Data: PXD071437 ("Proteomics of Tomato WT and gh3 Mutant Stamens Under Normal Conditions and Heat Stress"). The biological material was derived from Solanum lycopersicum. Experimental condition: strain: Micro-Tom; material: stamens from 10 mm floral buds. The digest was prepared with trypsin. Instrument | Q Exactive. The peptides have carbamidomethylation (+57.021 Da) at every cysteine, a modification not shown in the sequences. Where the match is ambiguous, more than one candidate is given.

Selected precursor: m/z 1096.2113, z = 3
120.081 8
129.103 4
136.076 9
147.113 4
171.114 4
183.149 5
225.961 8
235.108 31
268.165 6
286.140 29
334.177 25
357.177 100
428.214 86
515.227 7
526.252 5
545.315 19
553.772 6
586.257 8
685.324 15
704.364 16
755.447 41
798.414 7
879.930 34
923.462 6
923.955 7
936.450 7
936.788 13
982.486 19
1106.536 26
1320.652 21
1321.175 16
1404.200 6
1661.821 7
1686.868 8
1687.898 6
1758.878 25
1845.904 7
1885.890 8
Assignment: YAVFPGAM[+15.9949]AAAVIYSPPTYASYFKPQSSASK
P(correct): 0.60
Other possibilities: something else (0.40)
Measured neutral mass: 3285.612 Da
Peak assignments: 235.108 b2, 1758.878 y16, 334.177 b3, 704.364 y7, 136.076 immonium Y, 120.081 immonium F, 515.227 PGAM[+15.9949]AA internal, 923.955 y17++ isotope, 1661.821 y15, 1845.904 y17, 923.462 y17++, 147.113 y1, 129.103 y1-H2O